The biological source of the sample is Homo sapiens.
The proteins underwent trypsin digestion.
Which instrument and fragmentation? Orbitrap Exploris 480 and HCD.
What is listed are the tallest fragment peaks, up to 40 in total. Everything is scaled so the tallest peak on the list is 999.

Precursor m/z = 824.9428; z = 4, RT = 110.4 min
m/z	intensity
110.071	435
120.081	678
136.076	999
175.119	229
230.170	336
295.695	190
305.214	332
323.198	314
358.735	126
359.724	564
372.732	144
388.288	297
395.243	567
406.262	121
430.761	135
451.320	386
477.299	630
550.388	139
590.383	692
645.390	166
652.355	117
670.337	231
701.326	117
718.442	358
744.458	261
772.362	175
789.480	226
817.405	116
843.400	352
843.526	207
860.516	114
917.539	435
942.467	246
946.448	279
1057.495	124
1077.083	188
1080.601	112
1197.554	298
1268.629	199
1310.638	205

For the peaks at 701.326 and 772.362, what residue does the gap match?
The step is 71.036; alanine (A) has residue mass 71.037 and matches it.

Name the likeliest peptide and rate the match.
[TMTpro]-TAIQAAGYPDK[TMTpro]VVIGM[Oxidation]DVAASEFYR - high, 99%

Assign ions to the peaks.
120.081 = F immonium, 136.076 = Y immonium, 175.119 = y(1), 305.214 = tag ion, 406.262 = b(1), 477.299 = b(2), 590.383 = b(3), 645.390 = internal PDK[TMTpro], 701.326 = y(5), 718.442 = b(4), 744.458 = internal PDK[TMTpro]V, 772.362 = y(6), 789.480 = b(5), 843.400 = y(7), 843.526 = internal PDK[TMTpro]VV, 860.516 = b(6), 917.539 = b(7), 942.467 = y(8), 1057.495 = y(9), 1080.601 = b(8), 1197.554 = y(11)-CH4SO, 1310.638 = y(12)-CH4SO

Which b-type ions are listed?
b1, b2, b3, b4, b5, b6, b7 and b8.

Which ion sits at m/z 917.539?
The peak at m/z 917.539 comes from b(7), that is, the first 7 residues (TAIQAAG), charge 1+.

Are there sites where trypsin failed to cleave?
Count: 1. Location: after K11.